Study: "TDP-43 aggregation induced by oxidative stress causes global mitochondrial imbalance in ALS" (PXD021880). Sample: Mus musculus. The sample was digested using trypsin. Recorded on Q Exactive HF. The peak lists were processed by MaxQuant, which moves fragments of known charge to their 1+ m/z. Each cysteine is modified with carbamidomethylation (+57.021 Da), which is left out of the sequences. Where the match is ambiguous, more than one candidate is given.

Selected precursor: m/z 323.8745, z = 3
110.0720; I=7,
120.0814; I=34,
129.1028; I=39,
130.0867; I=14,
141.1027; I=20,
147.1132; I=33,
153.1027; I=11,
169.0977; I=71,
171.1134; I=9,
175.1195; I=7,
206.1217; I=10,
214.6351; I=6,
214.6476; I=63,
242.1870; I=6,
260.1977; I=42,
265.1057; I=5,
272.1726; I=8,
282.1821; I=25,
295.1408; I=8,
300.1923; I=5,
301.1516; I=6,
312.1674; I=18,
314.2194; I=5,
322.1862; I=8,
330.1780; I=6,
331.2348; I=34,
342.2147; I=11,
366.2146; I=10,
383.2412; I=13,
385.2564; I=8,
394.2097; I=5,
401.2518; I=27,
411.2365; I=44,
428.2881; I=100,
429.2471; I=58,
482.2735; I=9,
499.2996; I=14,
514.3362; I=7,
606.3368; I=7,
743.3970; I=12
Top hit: VNSKIPALK, near certain
Modifications: none
Formula: C44H80N12O12
Error: -0.2 ppm
Intensity explained: 75%
Cleavages seen: 6 of 8
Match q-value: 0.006
Taxon: Mus musculus
Order taken from the database: V1-S3
Peaks accounted for:
  147.1132 y1
  260.1977 y2
  331.2348 y3
  428.2881 y4
  214.6476 y4^2
  301.1516 b3
  429.2471 b4
  129.1028 y1-H2O
  130.0867 y1-NH3
  242.1870 y2-H2O
  411.2365 b4-H2O
  206.1217 b4-H2O^2
  401.2518 a4
  141.1027 int. PA-CO
  169.0977 int. PA
  282.1821 int. IPA
  312.1674 int. NSK-H2O
  330.1780 int. NSK